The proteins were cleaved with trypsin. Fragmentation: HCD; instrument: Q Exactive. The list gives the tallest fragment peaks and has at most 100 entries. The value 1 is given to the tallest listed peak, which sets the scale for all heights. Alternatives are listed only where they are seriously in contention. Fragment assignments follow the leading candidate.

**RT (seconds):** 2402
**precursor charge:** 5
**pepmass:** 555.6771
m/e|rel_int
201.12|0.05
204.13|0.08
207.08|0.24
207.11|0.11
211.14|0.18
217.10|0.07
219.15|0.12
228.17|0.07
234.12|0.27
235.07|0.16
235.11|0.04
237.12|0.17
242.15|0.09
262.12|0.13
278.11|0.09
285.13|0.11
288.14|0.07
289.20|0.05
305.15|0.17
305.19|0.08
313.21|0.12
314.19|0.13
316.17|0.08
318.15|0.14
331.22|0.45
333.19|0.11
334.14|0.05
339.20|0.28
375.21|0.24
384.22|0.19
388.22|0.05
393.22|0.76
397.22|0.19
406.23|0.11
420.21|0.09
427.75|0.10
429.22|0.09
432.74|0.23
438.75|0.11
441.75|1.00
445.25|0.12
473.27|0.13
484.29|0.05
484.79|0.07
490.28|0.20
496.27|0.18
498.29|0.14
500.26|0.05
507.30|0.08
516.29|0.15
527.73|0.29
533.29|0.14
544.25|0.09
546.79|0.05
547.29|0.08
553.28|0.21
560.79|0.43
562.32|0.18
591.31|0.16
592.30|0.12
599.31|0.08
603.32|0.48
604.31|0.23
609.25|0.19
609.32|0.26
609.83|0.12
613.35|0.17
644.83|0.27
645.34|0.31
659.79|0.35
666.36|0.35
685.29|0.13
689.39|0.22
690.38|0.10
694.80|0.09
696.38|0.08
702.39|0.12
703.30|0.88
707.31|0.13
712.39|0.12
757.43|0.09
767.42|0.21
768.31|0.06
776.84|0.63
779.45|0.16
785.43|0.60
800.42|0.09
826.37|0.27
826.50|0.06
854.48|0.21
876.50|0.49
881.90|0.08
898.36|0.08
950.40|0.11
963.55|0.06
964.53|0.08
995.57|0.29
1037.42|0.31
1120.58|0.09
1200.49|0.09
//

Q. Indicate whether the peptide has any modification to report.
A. No.

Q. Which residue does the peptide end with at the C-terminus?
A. Arginine, symbol R.

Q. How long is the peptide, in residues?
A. 23 residues in total.

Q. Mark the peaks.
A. 207.11 is int. FS-CO, 211.14 is int. PI, 217.10 is int. FS-H2O, 235.11 is int. FS, 242.15 is int. IQ, 285.13 is y6(3+), 305.15 is y4(2+), 313.21 is y2-H2O, 314.19 is y2-NH3, 331.22 is y2, 339.20 is int. PIQ, 375.21 is int. QVF, 384.22 is b7-H2O(2+), 393.22 is b7(2+), 429.22 is y3-NH3, 432.74 is b8-H2O(2+), 441.75 is b8(2+), 498.29 is b9(2+), 527.73 is y8(2+), 562.32 is b10(2+), 603.32 is b16(3+), 609.25 is y9(2+), 609.32 is y4, 613.35 is b5, 659.79 is y10(2+), 694.80 is y11-NH3(2+), 696.38 is b6-H2O, 703.30 is y11(2+), 707.31 is y5-NH3, 757.43 is a7, 767.42 is b7-H2O, 768.31 is y12-NH3(2+), 776.84 is y12(2+), 785.43 is b7, 826.37 is y13(2+), 881.90 is y14-NH3(2+), 950.40 is y7-NH3, 995.57 is b9, 1037.42 is y8-NH3, 1200.49 is y9-NH3

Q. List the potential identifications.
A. KIHFSTAPIQVFSTYSNEDYDRR (0.99)